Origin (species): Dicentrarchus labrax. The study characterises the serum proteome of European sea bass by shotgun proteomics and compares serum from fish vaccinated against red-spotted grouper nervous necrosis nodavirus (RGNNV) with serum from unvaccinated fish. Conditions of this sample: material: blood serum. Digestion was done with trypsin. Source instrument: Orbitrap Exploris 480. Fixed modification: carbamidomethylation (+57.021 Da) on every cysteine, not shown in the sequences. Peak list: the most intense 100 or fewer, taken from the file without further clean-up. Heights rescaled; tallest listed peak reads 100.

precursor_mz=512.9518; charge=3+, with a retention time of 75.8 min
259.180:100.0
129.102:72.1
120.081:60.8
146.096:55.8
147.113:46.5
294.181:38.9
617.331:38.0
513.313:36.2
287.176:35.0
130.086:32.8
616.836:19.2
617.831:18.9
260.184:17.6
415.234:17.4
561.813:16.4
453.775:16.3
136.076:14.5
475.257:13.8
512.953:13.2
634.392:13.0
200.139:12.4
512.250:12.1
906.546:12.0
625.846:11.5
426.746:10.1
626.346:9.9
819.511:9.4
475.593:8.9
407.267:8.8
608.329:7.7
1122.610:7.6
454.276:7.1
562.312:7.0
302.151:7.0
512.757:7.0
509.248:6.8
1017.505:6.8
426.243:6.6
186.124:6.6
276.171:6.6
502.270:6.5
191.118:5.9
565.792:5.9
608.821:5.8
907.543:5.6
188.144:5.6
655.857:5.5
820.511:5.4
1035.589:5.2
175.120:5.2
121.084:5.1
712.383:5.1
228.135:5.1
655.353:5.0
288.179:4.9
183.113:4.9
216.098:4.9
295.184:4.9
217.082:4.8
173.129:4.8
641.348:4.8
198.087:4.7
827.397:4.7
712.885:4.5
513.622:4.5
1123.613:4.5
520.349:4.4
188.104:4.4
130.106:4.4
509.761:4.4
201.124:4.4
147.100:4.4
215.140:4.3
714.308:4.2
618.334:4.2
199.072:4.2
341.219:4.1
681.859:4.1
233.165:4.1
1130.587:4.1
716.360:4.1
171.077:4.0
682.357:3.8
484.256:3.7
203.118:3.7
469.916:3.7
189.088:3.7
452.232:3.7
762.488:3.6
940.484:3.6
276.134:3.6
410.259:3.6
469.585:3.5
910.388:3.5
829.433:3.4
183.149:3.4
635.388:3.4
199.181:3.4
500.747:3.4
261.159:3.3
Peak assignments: 147.113: y1 +K, 294.181: y2 +F, 407.267: y3 +L, 520.349: y4 +L, 634.392: y5 +N, 762.488: y6 +K, 819.511: y7 +G, 410.259: y7(2+), 906.546: y8 +S, 453.775: y8(2+), 1035.589: y9 +E, 1122.610: y10 +S, 561.813: y10(2+), 625.846: y11(2+) +Q, 287.176: b2 +[Delta:H(2)C(2)]-LF, 415.234: b3 +Q, 502.270: b4 +S, 452.232: b8(2+), 1017.505: b9 +N, 509.248: b9(2+), 1130.587: b10 +L, 565.792: b10(2+), 129.102: y1-H2O, 130.086: y1-NH3, 276.171: y2-H2O, 616.836: y11-H2O(2+), 617.331: y11-NH3(2+), 484.256: b4-H2O, 500.747: b9-NH3(2+), 259.180: a2, 512.953: precursor(3+), 186.124: internal GK, 188.104: internal QS-CO, 189.088: internal SE-CO, 198.087: internal QS-H2O, 199.072: internal SE-H2O, 200.139: internal NL-CO, 216.098: internal QS, 217.082: internal SE, 228.135: internal NL, 233.165: internal LF-CO, 261.159: internal LF, 276.134: internal FQ, 341.219: internal NLL, 120.081: immonium F, 121.084: immonium F 13C, 130.106: y1-H2O 13C, 260.184: a2 13C, 288.179: b2 13C, 295.184: y2 13C, 454.276: y8(2+) 13C, 562.312: y10(2+) 13C, 617.831: y11-NH3(2+) 13C, 618.334: y11-NH3(2+) 13C2, 626.346: y11(2+) 13C, 820.511: y7 13C, 907.543: y8 13C, 1123.613: y10 13C
Proposed sequence: [Delta:H(2)C(2)]-LFQSESGKNLLFK (0.70)